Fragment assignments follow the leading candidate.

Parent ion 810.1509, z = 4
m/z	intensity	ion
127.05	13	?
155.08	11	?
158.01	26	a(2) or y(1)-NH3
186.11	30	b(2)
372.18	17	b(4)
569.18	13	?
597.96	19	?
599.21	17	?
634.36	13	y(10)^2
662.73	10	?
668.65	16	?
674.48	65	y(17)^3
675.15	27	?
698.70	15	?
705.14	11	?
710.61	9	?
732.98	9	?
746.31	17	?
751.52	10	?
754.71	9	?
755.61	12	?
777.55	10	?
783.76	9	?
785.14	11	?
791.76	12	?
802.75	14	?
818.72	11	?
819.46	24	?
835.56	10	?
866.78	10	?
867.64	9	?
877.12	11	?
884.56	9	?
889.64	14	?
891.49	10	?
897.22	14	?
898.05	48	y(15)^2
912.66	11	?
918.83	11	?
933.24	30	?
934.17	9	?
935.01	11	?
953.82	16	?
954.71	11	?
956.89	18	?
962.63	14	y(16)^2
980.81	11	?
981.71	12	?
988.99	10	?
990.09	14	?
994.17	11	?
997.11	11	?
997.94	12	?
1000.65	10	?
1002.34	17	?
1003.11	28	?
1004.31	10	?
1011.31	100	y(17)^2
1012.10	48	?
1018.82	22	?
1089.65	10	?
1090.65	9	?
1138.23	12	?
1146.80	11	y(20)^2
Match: NAGEIGEM(+15.99)KDGVPEGTQLQAHRNPTYRPR
Estimated probability: 99%
Also possible: none
Modifications: oxidation on M8; Elemental formula: C135H217N45O46S; Neutral mass: 3236.574 Da; Stretches of unproven order: N1-A2, G3-E4, I5-K9, D10-V12, G15-Q19, A20-R29

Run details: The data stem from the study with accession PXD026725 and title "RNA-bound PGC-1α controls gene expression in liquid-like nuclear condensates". Sample organism: Mus musculus. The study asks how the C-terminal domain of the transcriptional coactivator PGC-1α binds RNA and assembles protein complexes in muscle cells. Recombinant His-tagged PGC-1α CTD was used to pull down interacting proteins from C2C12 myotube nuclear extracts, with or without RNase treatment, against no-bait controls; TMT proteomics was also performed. The proteins underwent trypsin digestion. The fragment scans are low resolution (about ±0.5 m/z).